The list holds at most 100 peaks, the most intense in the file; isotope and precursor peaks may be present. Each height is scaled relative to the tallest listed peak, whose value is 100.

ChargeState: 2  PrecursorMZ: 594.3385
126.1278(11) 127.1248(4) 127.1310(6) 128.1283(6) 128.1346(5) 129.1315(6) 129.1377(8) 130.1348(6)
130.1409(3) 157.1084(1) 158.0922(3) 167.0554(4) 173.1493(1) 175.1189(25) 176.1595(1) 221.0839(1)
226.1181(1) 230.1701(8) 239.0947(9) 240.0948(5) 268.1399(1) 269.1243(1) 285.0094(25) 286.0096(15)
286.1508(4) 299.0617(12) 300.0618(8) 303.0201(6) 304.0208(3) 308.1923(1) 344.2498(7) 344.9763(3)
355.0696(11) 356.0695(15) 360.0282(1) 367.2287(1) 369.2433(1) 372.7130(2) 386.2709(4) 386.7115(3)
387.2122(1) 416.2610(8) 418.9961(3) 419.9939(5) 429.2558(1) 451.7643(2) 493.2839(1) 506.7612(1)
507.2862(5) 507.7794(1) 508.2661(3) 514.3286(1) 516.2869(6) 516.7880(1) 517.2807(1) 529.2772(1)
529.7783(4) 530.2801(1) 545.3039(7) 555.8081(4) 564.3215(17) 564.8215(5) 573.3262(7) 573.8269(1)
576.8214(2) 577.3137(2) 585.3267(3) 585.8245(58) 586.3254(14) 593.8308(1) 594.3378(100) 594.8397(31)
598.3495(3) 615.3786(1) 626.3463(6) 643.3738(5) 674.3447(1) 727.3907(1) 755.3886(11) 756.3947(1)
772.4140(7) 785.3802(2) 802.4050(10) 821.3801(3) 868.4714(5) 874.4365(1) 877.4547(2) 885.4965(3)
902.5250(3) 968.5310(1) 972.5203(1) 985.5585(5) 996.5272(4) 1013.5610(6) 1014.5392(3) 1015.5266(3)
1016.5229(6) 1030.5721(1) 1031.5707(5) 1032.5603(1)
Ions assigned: 126.1278 reporter ion | 127.1248 reporter ion | 127.1310 reporter ion | 128.1283 reporter ion | 128.1346 reporter ion | 129.1315 reporter ion | 129.1377 reporter ion | 130.1348 reporter ion | 130.1409 reporter ion | 157.1084 y1-H2O | 158.0922 y1-NH3 | 175.1189 y1 | 230.1701 whole tag | 286.1508 y2-NH3 | 386.2709 b1 | 386.7115 b4++ | 387.2122 b4++ 13C | 416.2610 y3 | 507.2862 b6++ | 514.3286 b2 | 545.3039 y4 | 585.3267 precursor-H2O++ | 585.8245 precursor-NH3++ | 586.3254 precursor-NH3++ 13C | 594.3378 precursor++ | 594.8397 precursor++ 13C | 615.3786 a3 | 626.3463 b3-NH3 | 643.3738 b3 | 674.3447 y5 | 755.3886 b4-NH3 | 756.3947 b4-NH3 13C | 772.4140 b4 | 785.3802 y6-NH3 | 802.4050 y6 | 868.4714 b5-NH3 | 885.4965 b5 | 985.5585 a6 | 996.5272 b6-NH3 | 1013.5610 b6
Assignment: [TMT6plex]-RQEELQR, 0.99
Chemical formula: C46[13C]4H87N16[15N]O16
Share of listed intensity explained: 62%
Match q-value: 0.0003
Observed mass: 1186.662 Da

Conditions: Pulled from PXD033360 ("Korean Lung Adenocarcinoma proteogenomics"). Organism(s): Homo sapiens. Sample conditions: material: lung tissue; clinical group: never-smoker lung adenocarcinoma without EGFR or ALK alteration; extract: tryptic peptides, high-pH reversed-phase fraction, global proteome; fraction: 10. Peptides were produced with trypsin as the protease. MS instrument: Q Exactive | fragmentation: HCD.